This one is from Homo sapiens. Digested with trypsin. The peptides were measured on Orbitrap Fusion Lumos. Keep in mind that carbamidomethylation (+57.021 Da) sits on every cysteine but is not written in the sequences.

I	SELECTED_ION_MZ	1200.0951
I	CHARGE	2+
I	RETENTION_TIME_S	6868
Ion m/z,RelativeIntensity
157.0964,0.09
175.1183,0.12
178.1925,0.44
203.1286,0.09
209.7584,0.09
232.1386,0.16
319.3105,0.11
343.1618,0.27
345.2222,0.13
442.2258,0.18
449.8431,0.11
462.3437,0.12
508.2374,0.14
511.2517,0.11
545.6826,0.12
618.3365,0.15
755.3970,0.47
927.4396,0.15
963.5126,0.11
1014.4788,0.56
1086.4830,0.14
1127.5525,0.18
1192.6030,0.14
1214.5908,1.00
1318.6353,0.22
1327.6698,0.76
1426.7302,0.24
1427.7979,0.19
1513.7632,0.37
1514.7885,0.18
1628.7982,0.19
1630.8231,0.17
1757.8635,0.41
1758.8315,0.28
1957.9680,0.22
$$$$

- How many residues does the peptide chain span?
  It contains 23 residues.

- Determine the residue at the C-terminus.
  The residue is arginine (R).

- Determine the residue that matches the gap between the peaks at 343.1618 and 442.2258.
  The distance between the peaks is 99.0640, which fits the residue mass of valine (V), 99.0684.

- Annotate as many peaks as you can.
  y1 = 175.1183 | y2 = 232.1386 | y3 = 345.2222 | y5 = 618.3365 | y6 = 755.3970 | y8 = 927.4396 | y9 = 1014.4788 | y10 = 1127.5525 | y11 = 1214.5908 | y12 = 1327.6698 | y13 = 1426.7302 | y14 = 1513.7632 | y15 = 1628.7982 | y16 = 1757.8635 | y18 = 1957.9680 | b2 = 157.0964 | b4 = 343.1618 | b5 = 442.2258 | b6-H2O = 511.2517

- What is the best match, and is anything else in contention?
  GVADVSIEDSVISLSGDHCIIGR (confident, 99%)

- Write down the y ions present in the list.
  y1, y2, y3, y5, y6, y8, y9, y10, y11, y12, y13, y14, y15, y16 and y18.

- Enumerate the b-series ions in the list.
  b2, b4 and b5.

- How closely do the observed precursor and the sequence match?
  That is an error of -1.7 ppm, since the calculated m/z is 1200.0972.